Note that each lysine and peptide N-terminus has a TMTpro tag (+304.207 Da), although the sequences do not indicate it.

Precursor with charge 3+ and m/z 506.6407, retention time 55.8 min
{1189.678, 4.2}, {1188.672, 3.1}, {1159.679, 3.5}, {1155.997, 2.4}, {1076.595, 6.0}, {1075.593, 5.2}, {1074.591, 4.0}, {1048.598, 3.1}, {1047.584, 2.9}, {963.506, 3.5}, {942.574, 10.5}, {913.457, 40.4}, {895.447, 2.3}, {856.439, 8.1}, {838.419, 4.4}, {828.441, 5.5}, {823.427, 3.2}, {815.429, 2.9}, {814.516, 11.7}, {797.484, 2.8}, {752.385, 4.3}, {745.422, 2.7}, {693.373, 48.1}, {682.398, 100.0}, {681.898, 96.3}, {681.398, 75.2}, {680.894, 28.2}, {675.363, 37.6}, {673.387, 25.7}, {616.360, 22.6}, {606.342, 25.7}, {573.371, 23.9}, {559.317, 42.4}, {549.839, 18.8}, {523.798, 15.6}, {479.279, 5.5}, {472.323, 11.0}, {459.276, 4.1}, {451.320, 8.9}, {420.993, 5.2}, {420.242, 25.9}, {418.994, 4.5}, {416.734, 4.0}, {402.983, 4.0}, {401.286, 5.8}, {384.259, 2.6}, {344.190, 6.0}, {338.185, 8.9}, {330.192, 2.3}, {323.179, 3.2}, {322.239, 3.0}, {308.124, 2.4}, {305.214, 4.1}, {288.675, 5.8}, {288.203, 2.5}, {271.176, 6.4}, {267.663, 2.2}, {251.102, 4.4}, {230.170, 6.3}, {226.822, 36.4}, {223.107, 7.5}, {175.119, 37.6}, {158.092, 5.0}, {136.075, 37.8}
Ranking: {"DRQQLTALIR": "high, 99%"}
Molecular formula: C59[13C]7H117N19[15N]2O19
Calculated monoisotopic mass: 1516.9010 Da
Bonds covered: 9 of 9
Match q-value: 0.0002
Ions assigned:
{1189.678, 4.2} <?>, {1188.672, 3.1} <?>, {1159.679, 3.5} <?>, {1155.997, 2.4} <?>, {1076.595, 6.0} <?>, {1075.593, 5.2} <?>, {1074.591, 4.0} <?>, {1048.598, 3.1} <?>, {1047.584, 2.9} <?>, {963.506, 3.5} <?>, {942.574, 10.5} <y8>, {913.457, 40.4} <?>, {895.447, 2.3} <?>, {856.439, 8.1} <?>, {838.419, 4.4} <?>, {828.441, 5.5} <?>, {823.427, 3.2} <?>, {815.429, 2.9} <b4-17>, {814.516, 11.7} <y7>, {797.484, 2.8} <y7-17>, {752.385, 4.3} <?>, {745.422, 2.7} <?>, {693.373, 48.1} <?>, {682.398, 100.0} <?>, {681.898, 96.3} <?>, {681.398, 75.2} <?>, {680.894, 28.2} <?>, {675.363, 37.6} <?>, {673.387, 25.7} <?>, {616.360, 22.6} <?>, {606.342, 25.7} <?>, {573.371, 23.9} <y5>, {559.317, 42.4} <b7^2+>, {549.839, 18.8} <y9^2+>, {523.798, 15.6} <b6^2+>, {479.279, 5.5} <?>, {472.323, 11.0} <y4>, {459.276, 4.1} <?>, {451.320, 8.9} <?>, {420.993, 5.2} <?>, {420.242, 25.9} <b1>, {418.994, 4.5} <?>, {416.734, 4.0} <b4^2+>, {402.983, 4.0} <?>, {401.286, 5.8} <y3>, {384.259, 2.6} <y3-17>, {344.190, 6.0} <b3-17^2+>, {338.185, 8.9} <?>, {330.192, 2.3} <?>, {323.179, 3.2} <?>, {322.239, 3.0} <?>, {308.124, 2.4} <?>, {305.214, 4.1} <intact tag>, {288.675, 5.8} <b2^2+>, {288.203, 2.5} <y2>, {271.176, 6.4} <y2-17>, {267.663, 2.2} <?>, {251.102, 4.4} <?>, {230.170, 6.3} <?>, {226.822, 36.4} <?>, {223.107, 7.5} <?>, {175.119, 37.6} <y1>, {158.092, 5.0} <y1-17>, {136.075, 37.8} <?>

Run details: Proteolytic enzyme: trypsin. Data acquired on Orbitrap Fusion Lumos.